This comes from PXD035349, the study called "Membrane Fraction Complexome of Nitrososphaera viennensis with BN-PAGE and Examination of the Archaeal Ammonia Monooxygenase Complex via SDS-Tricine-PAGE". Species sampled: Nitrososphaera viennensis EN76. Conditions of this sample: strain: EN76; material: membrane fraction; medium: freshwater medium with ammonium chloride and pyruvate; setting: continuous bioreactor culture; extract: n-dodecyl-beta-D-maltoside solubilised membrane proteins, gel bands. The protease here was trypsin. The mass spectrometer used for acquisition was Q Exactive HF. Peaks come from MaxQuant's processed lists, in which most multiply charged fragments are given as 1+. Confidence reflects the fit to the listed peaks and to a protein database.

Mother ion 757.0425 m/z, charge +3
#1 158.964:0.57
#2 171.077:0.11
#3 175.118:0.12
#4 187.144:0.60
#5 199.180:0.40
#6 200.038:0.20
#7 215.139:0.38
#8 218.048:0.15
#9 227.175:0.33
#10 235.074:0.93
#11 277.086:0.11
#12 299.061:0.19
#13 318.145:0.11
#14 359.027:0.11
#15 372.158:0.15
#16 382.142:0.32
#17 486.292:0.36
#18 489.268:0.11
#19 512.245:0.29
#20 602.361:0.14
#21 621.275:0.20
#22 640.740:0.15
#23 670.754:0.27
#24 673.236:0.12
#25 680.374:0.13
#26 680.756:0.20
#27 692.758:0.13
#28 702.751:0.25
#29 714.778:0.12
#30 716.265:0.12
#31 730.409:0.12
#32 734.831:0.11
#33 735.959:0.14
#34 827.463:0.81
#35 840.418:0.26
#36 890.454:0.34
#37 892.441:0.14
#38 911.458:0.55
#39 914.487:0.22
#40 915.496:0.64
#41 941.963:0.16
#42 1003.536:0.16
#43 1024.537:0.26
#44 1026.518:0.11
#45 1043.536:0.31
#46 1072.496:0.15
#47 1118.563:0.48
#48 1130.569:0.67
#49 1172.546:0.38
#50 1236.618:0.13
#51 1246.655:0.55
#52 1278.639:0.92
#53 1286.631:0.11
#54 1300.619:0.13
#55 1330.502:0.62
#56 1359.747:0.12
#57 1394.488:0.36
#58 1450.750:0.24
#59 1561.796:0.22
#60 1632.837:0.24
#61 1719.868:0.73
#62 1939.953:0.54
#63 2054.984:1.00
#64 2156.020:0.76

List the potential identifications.
ITDGYSASDIKDIC(cam)QSVQLR
Probability correct: 99%

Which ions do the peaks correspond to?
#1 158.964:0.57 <unknown>
#2 171.077:0.11 <unknown>
#3 175.118:0.12 <y1>
#4 187.144:0.60 <a2>
#5 199.180:0.40 <unknown>
#6 200.038:0.20 <unknown>
#7 215.139:0.38 <b2>
#8 218.048:0.15 <unknown>
#9 227.175:0.33 <unknown>
#10 235.074:0.93 <unknown>
#11 277.086:0.11 <unknown>
#12 299.061:0.19 <unknown>
#13 318.145:0.11 <unknown>
#14 359.027:0.11 <unknown>
#15 372.158:0.15 <unknown>
#16 382.142:0.32 <unknown>
#17 486.292:0.36 <unknown>
#18 489.268:0.11 <unknown>
#19 512.245:0.29 <unknown>
#20 602.361:0.14 <y5>
#21 621.275:0.20 <unknown>
#22 640.740:0.15 <unknown>
#23 670.754:0.27 <unknown>
#24 673.236:0.12 <unknown>
#25 680.374:0.13 <y11 2+>
#26 680.756:0.20 <unknown>
#27 692.758:0.13 <unknown>
#28 702.751:0.25 <unknown>
#29 714.778:0.12 <unknown>
#30 716.265:0.12 <unknown>
#31 730.409:0.12 <unknown>
#32 734.831:0.11 <unknown>
#33 735.959:0.14 <unknown>
#34 827.463:0.81 <unknown>
#35 840.418:0.26 <unknown>
#36 890.454:0.34 <y7>
#37 892.441:0.14 <unknown>
#38 911.458:0.55 <unknown>
#39 914.487:0.22 <unknown>
#40 915.496:0.64 <unknown>
#41 941.963:0.16 <y16 2+>
#42 1003.536:0.16 <y8>
#43 1024.537:0.26 <unknown>
#44 1026.518:0.11 <unknown>
#45 1043.536:0.31 <unknown>
#46 1072.496:0.15 <unknown>
#47 1118.563:0.48 <y9>
#48 1130.569:0.67 <unknown>
#49 1172.546:0.38 <unknown>
#50 1236.618:0.13 <unknown>
#51 1246.655:0.55 <y10>
#52 1278.639:0.92 <unknown>
#53 1286.631:0.11 <unknown>
#54 1300.619:0.13 <unknown>
#55 1330.502:0.62 <unknown>
#56 1359.747:0.12 <y11>
#57 1394.488:0.36 <unknown>
#58 1450.750:0.24 <unknown>
#59 1561.796:0.22 <y13>
#60 1632.837:0.24 <y14>
#61 1719.868:0.73 <y15>
#62 1939.953:0.54 <y17>
#63 2054.984:1.00 <y18>
#64 2156.020:0.76 <y19>

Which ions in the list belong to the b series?
b2.

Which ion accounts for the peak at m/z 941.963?
It is y16 2+ at m/z 941.963: the last 16 residues (YSASDIKDICQSVQLR), charge 2+.